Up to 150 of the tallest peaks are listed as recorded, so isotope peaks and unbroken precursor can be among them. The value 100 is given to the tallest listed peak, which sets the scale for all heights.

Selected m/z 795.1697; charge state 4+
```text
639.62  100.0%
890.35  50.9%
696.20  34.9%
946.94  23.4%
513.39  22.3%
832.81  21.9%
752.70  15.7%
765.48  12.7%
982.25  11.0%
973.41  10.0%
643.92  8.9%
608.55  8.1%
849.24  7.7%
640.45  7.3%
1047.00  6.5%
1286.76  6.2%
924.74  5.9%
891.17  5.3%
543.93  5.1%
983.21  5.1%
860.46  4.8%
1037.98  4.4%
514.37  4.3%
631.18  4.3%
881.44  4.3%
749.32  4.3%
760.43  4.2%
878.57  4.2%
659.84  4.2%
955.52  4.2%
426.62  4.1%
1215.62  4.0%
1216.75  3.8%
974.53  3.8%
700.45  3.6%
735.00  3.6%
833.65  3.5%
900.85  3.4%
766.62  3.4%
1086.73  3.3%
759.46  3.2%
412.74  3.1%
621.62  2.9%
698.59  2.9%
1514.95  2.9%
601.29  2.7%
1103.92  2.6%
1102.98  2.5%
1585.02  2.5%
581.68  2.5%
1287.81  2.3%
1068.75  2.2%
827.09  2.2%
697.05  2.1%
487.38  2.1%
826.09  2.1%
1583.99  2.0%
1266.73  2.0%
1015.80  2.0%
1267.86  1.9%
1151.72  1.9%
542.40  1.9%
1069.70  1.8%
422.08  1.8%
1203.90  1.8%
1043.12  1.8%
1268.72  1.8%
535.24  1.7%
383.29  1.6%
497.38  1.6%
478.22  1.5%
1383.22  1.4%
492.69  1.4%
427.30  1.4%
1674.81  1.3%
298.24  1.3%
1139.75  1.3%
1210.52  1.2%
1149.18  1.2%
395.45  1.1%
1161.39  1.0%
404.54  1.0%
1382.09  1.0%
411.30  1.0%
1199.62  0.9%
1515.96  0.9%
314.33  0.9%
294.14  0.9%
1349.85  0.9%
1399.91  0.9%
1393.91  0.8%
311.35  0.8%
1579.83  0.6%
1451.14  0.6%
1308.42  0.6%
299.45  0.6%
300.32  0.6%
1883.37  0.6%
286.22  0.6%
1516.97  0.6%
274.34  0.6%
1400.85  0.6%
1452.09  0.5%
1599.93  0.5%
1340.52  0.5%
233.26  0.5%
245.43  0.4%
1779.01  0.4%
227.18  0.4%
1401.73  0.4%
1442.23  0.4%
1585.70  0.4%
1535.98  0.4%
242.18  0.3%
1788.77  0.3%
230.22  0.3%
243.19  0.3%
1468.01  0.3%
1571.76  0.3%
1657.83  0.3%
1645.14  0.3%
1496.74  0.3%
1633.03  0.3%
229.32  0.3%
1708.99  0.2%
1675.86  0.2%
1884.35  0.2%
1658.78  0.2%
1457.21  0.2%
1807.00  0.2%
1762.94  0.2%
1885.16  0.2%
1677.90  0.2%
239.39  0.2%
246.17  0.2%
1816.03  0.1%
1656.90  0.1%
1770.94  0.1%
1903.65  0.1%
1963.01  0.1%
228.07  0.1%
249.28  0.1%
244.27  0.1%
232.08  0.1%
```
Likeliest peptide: [Formyl]-KDGNASGTTLLEALDC[Carbamidomethyl]ILPPTRPTDKPLR
Reliability: 70%
Next best: K[Formyl]DGNASGTTLLEALDC[Carbamidomethyl]ILPPTRPTDKPLR (prob. 20%)
Positional isomers that this scan does not fully resolve.
Neutral mass: 3176.650 Da
Labelled peaks under the best match: y11(2+) = 639.62 | y15(2+) = 890.35 | y12(2+) = 696.20 | y16(2+) = 946.94 | y4 = 513.39 | y14(2+) = 832.81 | y13(2+) = 752.70 | y17(2+) = 982.25 | b10 = 973.41 | b13(2+) = 643.92 | b12(2+) = 608.55 | b13 = 1286.76 | b11(2+) = 543.93 | b9 = 860.46 | b10-H2O = 955.52 | b12 = 1215.62 | b12 iso1 = 1216.75 | b10 iso1 = 974.53 | b14(2+) = 700.45 | b11 = 1086.73 | b8 = 759.46 | b15 = 1514.95 | b6 = 601.29 | b13 iso1 = 1287.81 | b10(2+) = 487.38 | b24-H2O(2+) = 1266.73 | b15 iso1 = 1515.96

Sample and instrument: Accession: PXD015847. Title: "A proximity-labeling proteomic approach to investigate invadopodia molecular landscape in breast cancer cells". Organism: Homo sapiens. Conditions of this sample: strain: MDA-MB-231; material: cells; extract: avidin pulldown of biotinylated proteins. Proteins were subjected to digestion with trypsin. Acquired on LTQ Orbitrap Velos. Low-resolution MS/MS; allow 0.5 m/z on fragment masses.